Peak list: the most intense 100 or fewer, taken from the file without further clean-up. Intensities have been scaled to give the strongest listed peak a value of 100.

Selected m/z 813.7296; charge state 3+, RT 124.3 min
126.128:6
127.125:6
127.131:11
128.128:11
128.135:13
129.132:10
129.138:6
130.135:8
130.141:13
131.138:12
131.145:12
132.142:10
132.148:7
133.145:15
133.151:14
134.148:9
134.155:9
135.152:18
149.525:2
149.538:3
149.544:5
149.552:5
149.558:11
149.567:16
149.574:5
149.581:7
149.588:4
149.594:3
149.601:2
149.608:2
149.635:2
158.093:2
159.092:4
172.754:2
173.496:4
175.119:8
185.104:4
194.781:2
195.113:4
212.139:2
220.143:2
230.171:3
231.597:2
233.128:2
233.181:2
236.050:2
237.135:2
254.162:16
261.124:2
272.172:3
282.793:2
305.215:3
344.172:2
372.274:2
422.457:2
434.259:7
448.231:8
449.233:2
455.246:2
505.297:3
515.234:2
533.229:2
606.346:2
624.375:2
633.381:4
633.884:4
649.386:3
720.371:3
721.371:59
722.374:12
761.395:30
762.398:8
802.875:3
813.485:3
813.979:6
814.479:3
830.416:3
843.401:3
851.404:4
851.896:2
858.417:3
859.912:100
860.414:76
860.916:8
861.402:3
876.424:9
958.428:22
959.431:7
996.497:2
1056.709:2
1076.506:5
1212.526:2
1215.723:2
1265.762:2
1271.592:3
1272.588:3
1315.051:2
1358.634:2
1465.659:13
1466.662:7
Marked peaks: 175.119 (y1) | 448.231 (y3) | 761.395 (y6) | 876.424 (y7) | 1076.506 (y9) | 1465.659 (y12) | 859.912 (y14^2+) | 434.259 (b1) | 505.297 (b2) | 606.346 (b3) | 721.371 (b4) | 158.093 (y1-NH3) | 344.172 (y2-NH3) | 858.417 (y7-H2O) | 802.875 (y13-NH3^2+) | 851.404 (y14-NH3^2+) | 233.128 (int PY-CO) | 254.162 (int PR) | 261.124 (int PY) | 159.092 (imm(W)) | 305.215 (cleaved tag) | 126.128 (reporter) | 127.125 (reporter) | 127.131 (reporter) | 128.128 (reporter) | 128.135 (reporter) | 129.132 (reporter) | 129.138 (reporter) | 130.135 (reporter) | 130.141 (reporter) | 131.138 (reporter) | 131.145 (reporter) | 132.142 (reporter) | 132.148 (reporter) | 133.145 (reporter) | 133.151 (reporter) | 134.148 (reporter) | 134.155 (reporter) | 135.152 (reporter) | 449.233 (y3 iso1) | 722.374 (b4 iso1) | 762.398 (y6 iso1) | 860.414 (y14^2+ iso1) | 860.916 (y14^2+ iso2) | 1466.662 (y12 iso1)
Proposed peptide: (tmtpro)-EATDPRPYEAEN(deam)AIESWR
Probability: 0.99
Precursor error: -0.2 ppm | Intensity explained: 75% | Cleavages seen: 10 of 17 | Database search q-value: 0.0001 | Source protein: F-actin-capping protein subunit alpha-2 (Capza2, P47754) | Location: 104-121 | Measured neutral mass: 2438.167 Da | Order taken from the database: P5-R6, P7-E9, A10-E11, A13-E15, S16-W17

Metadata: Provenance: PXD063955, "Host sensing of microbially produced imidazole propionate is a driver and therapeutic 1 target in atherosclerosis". Derived from Mus musculus. The protease used was trypsin. Instrument: Orbitrap Fusion (fragmentation by HCD).